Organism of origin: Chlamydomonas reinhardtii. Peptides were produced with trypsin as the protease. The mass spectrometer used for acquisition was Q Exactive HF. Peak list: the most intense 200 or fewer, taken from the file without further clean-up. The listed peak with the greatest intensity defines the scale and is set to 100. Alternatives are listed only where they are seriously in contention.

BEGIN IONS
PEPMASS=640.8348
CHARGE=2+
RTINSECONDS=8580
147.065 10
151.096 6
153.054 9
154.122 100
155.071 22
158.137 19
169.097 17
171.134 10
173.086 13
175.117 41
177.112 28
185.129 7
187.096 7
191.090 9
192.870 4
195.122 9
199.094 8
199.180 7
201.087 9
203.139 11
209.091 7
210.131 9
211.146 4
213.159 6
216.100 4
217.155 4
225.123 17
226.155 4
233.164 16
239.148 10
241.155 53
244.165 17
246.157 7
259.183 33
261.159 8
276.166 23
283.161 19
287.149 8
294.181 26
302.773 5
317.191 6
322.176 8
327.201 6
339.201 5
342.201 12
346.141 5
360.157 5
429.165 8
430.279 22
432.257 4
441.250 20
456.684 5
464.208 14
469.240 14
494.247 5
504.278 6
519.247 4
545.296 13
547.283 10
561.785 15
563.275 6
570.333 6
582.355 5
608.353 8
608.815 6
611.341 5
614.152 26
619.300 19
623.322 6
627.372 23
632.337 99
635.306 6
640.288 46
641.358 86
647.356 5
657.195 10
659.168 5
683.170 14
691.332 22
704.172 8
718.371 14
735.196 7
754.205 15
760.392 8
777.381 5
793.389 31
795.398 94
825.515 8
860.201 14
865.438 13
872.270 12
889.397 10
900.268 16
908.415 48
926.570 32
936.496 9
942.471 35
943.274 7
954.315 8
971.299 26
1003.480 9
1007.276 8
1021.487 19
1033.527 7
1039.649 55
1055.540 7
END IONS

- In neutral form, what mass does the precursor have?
  Mass (neutral) 1279.655 Da, computed as (m/z − 1.00728) × 2.

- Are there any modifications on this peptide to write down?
  No, there is none to report.

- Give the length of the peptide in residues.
  A total of 11 residues.

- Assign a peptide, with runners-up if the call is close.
  QPIFYSDIAAR (prob. 0.99)

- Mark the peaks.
  y1+: 175.117
b2-NH3+: 209.091
y2+: 246.157
y3+: 317.191
b3-NH3+: 322.176
b3+: 339.201
y4+: 430.279
b4-NH3+: 469.240
y5+: 545.296
y6+: 632.337
y7-H2O+: 777.381
y7+: 795.398
y8+: 942.471
y9+: 1055.540

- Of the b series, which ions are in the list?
  b3.